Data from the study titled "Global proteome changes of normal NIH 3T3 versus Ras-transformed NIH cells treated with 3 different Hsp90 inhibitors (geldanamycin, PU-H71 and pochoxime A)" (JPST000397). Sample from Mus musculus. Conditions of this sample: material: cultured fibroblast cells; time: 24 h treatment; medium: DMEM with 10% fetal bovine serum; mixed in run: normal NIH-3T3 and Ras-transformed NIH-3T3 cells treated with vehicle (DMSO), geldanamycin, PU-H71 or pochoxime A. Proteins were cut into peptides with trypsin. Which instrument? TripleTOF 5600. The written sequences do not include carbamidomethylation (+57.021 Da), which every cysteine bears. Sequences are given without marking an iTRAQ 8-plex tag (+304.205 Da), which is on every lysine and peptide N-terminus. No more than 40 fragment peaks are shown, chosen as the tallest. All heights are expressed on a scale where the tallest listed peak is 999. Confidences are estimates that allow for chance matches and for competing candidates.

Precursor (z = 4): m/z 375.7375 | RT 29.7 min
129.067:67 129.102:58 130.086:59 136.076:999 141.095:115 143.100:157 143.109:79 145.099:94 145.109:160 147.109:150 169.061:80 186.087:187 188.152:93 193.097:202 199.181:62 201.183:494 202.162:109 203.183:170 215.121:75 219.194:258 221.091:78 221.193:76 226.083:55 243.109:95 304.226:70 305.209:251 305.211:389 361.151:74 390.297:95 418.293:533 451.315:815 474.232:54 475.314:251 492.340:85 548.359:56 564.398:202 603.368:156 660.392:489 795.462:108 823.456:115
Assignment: IGQGYLIK (prob. 0.99)
Mods: only the fixed ones | Chemical formula: C56[13C]14H118N16[15N]2O17 | Calculated mass: 1498.9333 Da | Backbone bonds with an ion: 7 of 7 | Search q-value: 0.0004 | Protein: Large ribosomal subunit protein uL3 (Rpl3, P27659) | Residues: 287-294 | Measured neutral mass: 1498.921 Da | Order not fixed by the main ion series: none
Peak identities:
ion	m/z
y1	451.315
y2	564.398
b1	418.293
b2	475.314
b3	603.368
b4	660.392
b5	823.456
a1	390.297
a5	795.462
int(GQ)	186.087
int(GY-CO)	193.097
int(GY)	221.091
Y immonium	136.076
cleaved tag	305.211